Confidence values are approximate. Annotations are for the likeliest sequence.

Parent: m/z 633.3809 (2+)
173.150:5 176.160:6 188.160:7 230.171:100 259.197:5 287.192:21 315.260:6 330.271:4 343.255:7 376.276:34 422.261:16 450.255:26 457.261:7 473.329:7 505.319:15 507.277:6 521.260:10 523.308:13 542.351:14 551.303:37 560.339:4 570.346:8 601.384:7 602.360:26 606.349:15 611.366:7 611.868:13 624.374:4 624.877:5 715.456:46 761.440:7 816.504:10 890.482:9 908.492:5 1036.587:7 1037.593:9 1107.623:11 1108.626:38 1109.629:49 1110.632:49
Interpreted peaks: y1+ at 376.276; y2+ at 505.319; y4+ at 715.456; y5+ at 816.504; b1+ at 287.192; b2+ at 450.255; b3+ at 551.303; b5+ at 761.440; b6+ at 890.482; a1+ at 259.197; a2+ at 422.261; a3+ at 523.308; precursor-H2O++ at 624.374; intact tag at 230.171; precursor-H2O++ iso1 at 624.877
Peptide matches:
1. [TMT6plex]-GYTPLEK[TMT6plex] (99%)
Modified residues: a TMT 6/10/11-plex tag on the N-terminus and a TMT 6/10/11-plex tag on K7 | Elemental formula: C53[13C]8H98N10[15N]2O16 | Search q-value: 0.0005 | Species: Synechococcus elongatus | Precursor neutral mass: 1264.747 Da

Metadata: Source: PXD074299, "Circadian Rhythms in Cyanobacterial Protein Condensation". The sample was sourced from Synechococcus elongatus PCC 7942 = FACHB-805. Sample conditions: strain: PCC 7942; time: dusk; extract: insoluble pellet fraction. Protease used: trypsin. Run on Orbitrap Fusion Lumos, fragmented with HCD.